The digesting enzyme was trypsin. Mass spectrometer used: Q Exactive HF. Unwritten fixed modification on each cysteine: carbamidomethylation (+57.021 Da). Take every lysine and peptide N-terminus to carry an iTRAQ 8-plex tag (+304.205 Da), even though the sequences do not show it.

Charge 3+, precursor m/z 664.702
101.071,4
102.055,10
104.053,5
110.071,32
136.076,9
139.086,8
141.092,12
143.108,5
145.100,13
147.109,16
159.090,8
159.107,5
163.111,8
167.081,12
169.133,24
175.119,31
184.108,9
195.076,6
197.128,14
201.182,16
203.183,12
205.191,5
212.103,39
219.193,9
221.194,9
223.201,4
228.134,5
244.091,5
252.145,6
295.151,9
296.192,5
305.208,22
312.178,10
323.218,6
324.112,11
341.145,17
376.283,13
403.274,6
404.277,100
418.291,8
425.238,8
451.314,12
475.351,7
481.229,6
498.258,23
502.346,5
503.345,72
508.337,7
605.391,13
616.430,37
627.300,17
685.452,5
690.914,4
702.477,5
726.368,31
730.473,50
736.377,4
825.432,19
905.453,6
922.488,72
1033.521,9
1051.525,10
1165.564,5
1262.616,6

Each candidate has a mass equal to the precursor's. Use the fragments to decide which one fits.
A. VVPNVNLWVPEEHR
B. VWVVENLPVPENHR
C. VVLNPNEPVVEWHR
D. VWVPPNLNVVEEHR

It's C: VVLNPNEPVVEWHR.

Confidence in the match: 99%
Fragment matches: y1 = 175.12; y2 = 312.18; y3 = 498.26; y4 = 627.30; y5 = 726.37; y6 = 825.43; y7 = 922.49; y8 = 1051.53; y9 = 1165.56; y10 = 1262.62; b1 = 404.28; b2 = 503.35; b3 = 616.43; b4 = 730.47; y2-NH3 = 295.15; y3-NH3 = 481.23; y7-NH3 = 905.45; y8-H2O = 1033.52; y12-H2O++ = 736.38; a1 = 376.28; a2 = 475.35; a4 = 702.48; int PV-CO = 169.13; int NP-CO = 184.11; int PV = 197.13; int NP = 212.10; int LN = 228.13; int NE = 244.09; int PNE = 341.15; int EPVV = 425.24; immonium E = 102.06; immonium H = 110.07; immonium W = 159.09; cleaved tag = 305.21